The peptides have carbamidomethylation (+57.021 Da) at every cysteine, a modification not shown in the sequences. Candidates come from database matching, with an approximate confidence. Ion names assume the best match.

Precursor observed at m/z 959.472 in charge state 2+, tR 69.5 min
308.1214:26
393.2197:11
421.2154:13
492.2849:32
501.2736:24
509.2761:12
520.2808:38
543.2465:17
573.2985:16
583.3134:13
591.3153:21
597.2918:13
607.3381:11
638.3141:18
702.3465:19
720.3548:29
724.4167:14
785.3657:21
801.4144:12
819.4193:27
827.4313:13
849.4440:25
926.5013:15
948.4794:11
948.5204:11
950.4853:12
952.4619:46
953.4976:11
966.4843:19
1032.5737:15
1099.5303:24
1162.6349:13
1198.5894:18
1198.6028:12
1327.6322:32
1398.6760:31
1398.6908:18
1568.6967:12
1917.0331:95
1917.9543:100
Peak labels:
607.34	y5
952.46	y8 +SEE
1099.53	y9 +F
1198.60	y10 +V
1327.63	y11 +E
1398.68	y12 +A
308.12	b3 +SYG
421.22	b4 +L
520.28	b5 +V
591.32	b6 +A
720.35	b7 +E
819.42	b8 +V
966.48	b9 +F
573.30	b6-H2O
702.35	b7-H2O
801.41	b8-H2O
948.48	b9-H2O
950.49	prec-H2O++
1917.95	prec
Candidate: SYGLVAEVFSEEEFALK
Estimated confidence: 90%
Modifications: none; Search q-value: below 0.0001; Taxon: Chryseobacterium nematophagum; Precursor neutral mass: 1916.929 Da

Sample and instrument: The specimen is from Chryseobacterium nematophagum. Conditions of this sample: material: culture supernatant (secreted proteins); time: overnight culture; extract: TCA precipitation. Proteins were proteolysed with trypsin. Instrument: timsTOF HT.